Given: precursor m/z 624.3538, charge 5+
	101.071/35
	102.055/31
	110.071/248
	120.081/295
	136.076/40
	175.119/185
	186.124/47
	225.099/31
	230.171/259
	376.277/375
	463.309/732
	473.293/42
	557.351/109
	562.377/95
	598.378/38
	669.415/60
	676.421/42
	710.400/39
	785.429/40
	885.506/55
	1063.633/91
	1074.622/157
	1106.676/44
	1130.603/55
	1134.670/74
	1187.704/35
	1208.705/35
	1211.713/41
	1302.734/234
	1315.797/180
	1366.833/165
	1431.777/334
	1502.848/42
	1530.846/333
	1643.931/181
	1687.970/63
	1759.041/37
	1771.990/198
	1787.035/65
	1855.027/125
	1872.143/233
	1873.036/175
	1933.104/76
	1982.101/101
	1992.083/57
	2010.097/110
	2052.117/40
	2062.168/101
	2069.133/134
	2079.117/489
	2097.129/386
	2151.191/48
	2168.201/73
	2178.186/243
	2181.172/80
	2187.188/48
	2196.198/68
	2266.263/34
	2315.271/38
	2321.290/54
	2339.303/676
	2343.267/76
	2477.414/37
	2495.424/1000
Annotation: 376.277: y1 | 463.309: y2 | 562.377: y3 | 676.421: y4 | 473.293: b3 | 1074.622: b6 | 1187.704: b7 | 1302.734: b8 | 1431.777: b9 | 1530.846: b10 | 1643.931: b11 | 1771.990: b12 | 1873.036: b13 | 2010.097: b14 | 2097.129: b15 | 2196.198: b16 | 2343.267: b17 | 1855.027: b13-H2O | 1992.083: b14-H2O | 2079.117: b15-H2O | 2178.186: b16-H2O | 1502.848: a10 | 1982.101: a14 | 2069.133: a15 | 2168.201: a16 | 2315.271: a17 | 225.099: int HS | 101.071: Imm-Q | 102.055: Imm-E | 110.071: Imm-H | 120.081: Imm-F | 230.171: intact tag
Best hit: (tmt)-SGVEK(tmt)DLDEVLQTHSVFVNVSK(tmt)
Match probability: 99%
Elemental formula: C130[13C]12H232N31[15N]3O43
Error: +0.0 ppm
Backbone bonds with an ion: 17 of 21
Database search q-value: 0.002
Precursor neutral mass: 3116.733 Da
Order not shown by the fragments: S1-V3, E4-D6

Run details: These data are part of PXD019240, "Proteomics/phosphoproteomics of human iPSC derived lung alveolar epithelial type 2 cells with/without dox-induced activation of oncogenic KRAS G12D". Species sampled: Homo sapiens. Sample conditions: strain: iPSC line with NKX2-1 GFP and SFTPC tdTomato reporters; material: iPSC-derived alveolar epithelial type 2 cells; genotype: doxycycline-inducible KRAS G12D in AAVS1; extract: whole proteome; tmt mix: doxycycline vs vehicle. Proteins were proteolysed with trypsin. Measured on Q Exactive HF-X. Charge deconvolution was applied to those fragments whose charge was readable.